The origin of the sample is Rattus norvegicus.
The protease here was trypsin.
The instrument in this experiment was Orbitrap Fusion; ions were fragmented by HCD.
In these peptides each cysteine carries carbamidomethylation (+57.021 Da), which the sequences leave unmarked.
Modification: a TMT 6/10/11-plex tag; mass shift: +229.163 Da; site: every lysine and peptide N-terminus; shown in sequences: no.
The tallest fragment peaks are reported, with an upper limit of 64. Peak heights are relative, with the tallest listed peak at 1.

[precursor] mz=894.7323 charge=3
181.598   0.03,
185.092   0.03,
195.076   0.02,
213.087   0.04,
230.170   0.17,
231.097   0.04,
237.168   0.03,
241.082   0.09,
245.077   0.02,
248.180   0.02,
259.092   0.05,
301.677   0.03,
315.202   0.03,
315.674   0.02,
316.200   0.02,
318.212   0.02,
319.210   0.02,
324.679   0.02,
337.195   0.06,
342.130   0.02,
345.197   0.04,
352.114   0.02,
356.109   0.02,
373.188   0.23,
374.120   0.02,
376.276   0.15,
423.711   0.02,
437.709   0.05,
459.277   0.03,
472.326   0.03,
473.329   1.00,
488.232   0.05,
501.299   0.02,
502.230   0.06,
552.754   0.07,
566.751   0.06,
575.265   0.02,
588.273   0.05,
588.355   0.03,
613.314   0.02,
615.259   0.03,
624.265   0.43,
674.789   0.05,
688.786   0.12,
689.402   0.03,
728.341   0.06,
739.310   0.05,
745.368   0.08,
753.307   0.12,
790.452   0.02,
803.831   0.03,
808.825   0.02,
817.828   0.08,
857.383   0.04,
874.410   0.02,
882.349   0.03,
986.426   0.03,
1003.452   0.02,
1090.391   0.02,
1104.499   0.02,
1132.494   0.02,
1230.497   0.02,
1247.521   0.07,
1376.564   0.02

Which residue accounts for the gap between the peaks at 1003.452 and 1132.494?
The match is glutamate (E): gap 129.042, residue mass 129.043.

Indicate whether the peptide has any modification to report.
Negative.

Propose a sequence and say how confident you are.
DREDEEEDEEEEETTDPK - 99%

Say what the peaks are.
int DP-CO 185.092; int DP 213.087; whole tag 230.170; int ET 231.097; y(2)++ 237.168; int EE-H2O 241.082; int ED 245.077; int EE 259.092; b(3)++ 315.674; b(1) 345.197; int EDE-H2O 356.109; b(4)++ 373.188; int EDE 374.120; y(1) 376.276; b(5)++ 437.709; y(2) 473.329; b(2) 501.299; b(6)++ 502.230; b(7)++ 566.751; y(3) 588.355; b(3)-NH3 613.314; b(8)-H2O++ 615.259; b(8)++ 624.265; b(9)++ 688.786; y(4) 689.402; b(4)-NH3 728.341; b(4) 745.368; b(10)++ 753.307; y(5) 790.452; b(11)-H2O++ 808.825; b(11)++ 817.828; b(5)-NH3 857.383; b(5) 874.410; b(12)++ 882.349; b(6)-NH3 986.426; b(6) 1003.452; a(7) 1104.499; b(7) 1132.494; b(8)-NH3 1230.497; b(8) 1247.521; b(9) 1376.564

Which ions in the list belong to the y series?
y1, y2, y3, y4 and y5.

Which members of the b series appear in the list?
b1, b2, b3, b4, b5, b6, b7, b8, b9, b10, b11 and b12.

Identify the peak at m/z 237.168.
The ion y(2)++ accounts for m/z 237.168: the last 2 residues (PK), charge 2+.